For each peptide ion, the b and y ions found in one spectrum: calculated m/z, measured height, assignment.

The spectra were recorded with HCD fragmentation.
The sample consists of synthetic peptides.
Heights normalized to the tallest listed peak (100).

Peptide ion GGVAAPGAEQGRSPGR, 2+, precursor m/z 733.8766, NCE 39
(175.12 31) (y1)
(214.12 100) (b3)
(285.16 68) (b4)
(329.19 25) (y3)
(356.19 14) (b5)
(416.23 24) (y4)
(479.25 3) (y9 2+)
(507.76 3) (y10 2+)
(526.27 4) (b12 2+)
(556.28 64) (y11 2+)
(572.33 4) (y5)
(591.80 25) (y12 2+)
(627.32 13) (y13 2+)
(629.35 4) (y6)
(676.86 3) (y14 2+)
(705.37 4) (y15 2+)
(710.35 4) (b9)
(757.41 7) (y7)
(886.45 3) (y8)
(1014.51 5) (y10)
(1051.53 32) (b12)
(1111.56 40) (y11)
(1182.60 3) (y12)
(1292.63 4) (b15)

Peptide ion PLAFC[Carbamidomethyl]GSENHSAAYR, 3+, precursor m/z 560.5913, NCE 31
(175.12 6) (y1)
(211.14 36) (b2)
(282.18 15) (b3)
(338.18 2) (y2)
(352.68 3) (y6 2+)
(409.22 7) (y3)
(429.25 2) (b4)
(480.26 13) (y4)
(546.25 15) (y10 2+)
(567.29 26) (y5)
(626.26 65) (y11 2+)
(699.80 60) (y12 2+)
(704.35 14) (y6)
(735.31 100) (y13 2+)
(791.86 31) (y14 2+)
(818.39 9) (y7)
(862.38 2) (b8)
(947.43 7) (y8)
(976.42 2) (b9)
(1034.46 5) (y9)
(1091.49 20) (y10)
(1251.52 8) (y11)

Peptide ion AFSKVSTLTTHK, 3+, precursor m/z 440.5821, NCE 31
(147.11 43) (y1)
(219.11 30) (b2)
(284.17 39) (y2)
(300.18 9) (y5 2+)
(385.22 26) (y3)
(434.24 17) (b4)
(468.26 13) (b9 2+)
(486.27 65) (y4)
(507.80 30) (y9 2+)
(533.31 13) (b5)
(551.32 100) (y10 2+)
(599.35 35) (y5)
(620.34 4) (b6)
(624.85 30) (y11 2+)
(700.40 30) (y6)
(721.39 9) (b7)
(787.43 61) (y7)
(886.50 61) (y8)

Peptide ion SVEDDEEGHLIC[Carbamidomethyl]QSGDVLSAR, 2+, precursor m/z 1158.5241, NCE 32
(175.12 37) (y1)
(333.19 19) (y3)
(446.27 12) (y4)
(545.34 36) (y5)
(717.39 13) (y7)
(728.37 13) (y13 2+)
(756.88 12) (y14 2+)
(804.42 21) (y8)
(885.93 13) (y16 2+)
(932.48 19) (y9)
(943.44 24) (y17 2+)
(998.37 48) (b9)
(1065.47 21) (y19 2+)
(1092.51 100) (y10)
(1111.45 46) (b10)
(1205.59 70) (y11)
(1224.54 26) (b11)
(1318.68 67) (y12)
(1455.74 13) (y13)
(1512.76 12) (y14)
(1641.80 12) (y15)

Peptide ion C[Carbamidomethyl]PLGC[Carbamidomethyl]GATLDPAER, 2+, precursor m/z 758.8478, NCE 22
(175.12 4) (y1)
(258.09 5) (b2)
(371.17 37) (b3)
(428.20 16) (b4)
(472.25 100) (y4)
(587.28 21) (y5)
(588.23 15) (b5)
(630.31 21) (y12 2+)
(678.83 18) (y13 2+)
(700.36 11) (y6)
(716.29 10) (b7)
(801.41 20) (y7)
(872.45 4) (y8)
(929.47 26) (y9)
(930.42 9) (b9)
(1045.44 63) (b10)
(1089.50 15) (y10)
(1146.52 41) (y11)
(1259.60 5) (y12)

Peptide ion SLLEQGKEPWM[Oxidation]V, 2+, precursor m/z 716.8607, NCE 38
(118.09 1) (y1)
(201.12 100) (b2)
(265.12 31) (y2)
(314.21 15) (b3)
(443.24 8) (b8 2+)
(451.20 10) (y3)
(548.25 42) (y4)
(628.33 2) (b6)
(677.30 3) (y5)
(805.39 2) (y6)
(862.41 8) (y7)
(885.47 6) (b8)
(990.47 2) (y8)
(1119.51 2) (y9)
(1168.60 2) (b10)
(1232.60 1) (y10)

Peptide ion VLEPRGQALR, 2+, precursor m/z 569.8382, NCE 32
(175.12 27) (y1)
(213.16 17) (b2)
(342.20 4) (b3)
(359.24 2) (y3)
(390.72 13) (b7 2+)
(399.24 100) (y7 2+)
(463.76 2) (y8 2+)
(520.30 3) (y9 2+)
(544.32 7) (y5)
(595.36 2) (b5)
(780.44 22) (b7)
(851.47 5) (b8)
(964.56 11) (b9)

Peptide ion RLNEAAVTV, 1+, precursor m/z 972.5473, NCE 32
(219.13 9) (y2)
(270.19 9) (b2)
(384.24 15) (b3)
(513.28 100) (b4)
(584.32 23) (b5)
(655.35 18) (b6)
(754.42 28) (b7)
(855.47 36) (b8)

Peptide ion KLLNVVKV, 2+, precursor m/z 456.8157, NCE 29
(118.09 17) (y1)
(242.19 14) (b2)
(246.18 100) (y2)
(345.25 20) (y3)
(355.27 11) (b3)
(398.28 6) (b7 2+)
(444.32 6) (y4)
(469.31 9) (b4)
(558.36 14) (y5)
(568.38 37) (b5)
(667.45 77) (b6)
(671.45 43) (y6)
(784.53 31) (y7)
(795.55 9) (b7)

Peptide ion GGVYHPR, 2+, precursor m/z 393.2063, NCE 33
(115.05 3) (b2)
(175.12 42) (y1)
(214.12 12) (b3)
(272.17 91) (y2)
(286.65 17) (y4 2+)
(306.15 3) (b6 2+)
(336.18 4) (y5 2+)
(364.70 4) (y6 2+)
(409.23 57) (y3)
(514.24 3) (b5)
(572.29 100) (y4)
(671.36 8) (y5)
(728.38 2) (y6)

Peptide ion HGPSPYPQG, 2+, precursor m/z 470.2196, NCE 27
(204.10 4) (y2)
(238.62 4) (b5 2+)
(301.15 58) (y3)
(320.15 3) (b6 2+)
(368.67 7) (b7 2+)
(379.17 4) (b4)
(432.70 3) (b8 2+)
(476.23 2) (b5)
(639.29 100) (b6)
(736.34 1) (b7)

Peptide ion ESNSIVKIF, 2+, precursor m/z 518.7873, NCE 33
(166.09 100) (y1)
(217.08 18) (b2)
(279.17 44) (y2)
(331.12 6) (b3)
(407.27 89) (y3)
(418.16 11) (b4)
(506.33 86) (y4)
(531.24 9) (b5)
(630.31 10) (b6)
(706.45 22) (y6)
(820.49 12) (y7)
(871.49 14) (b8)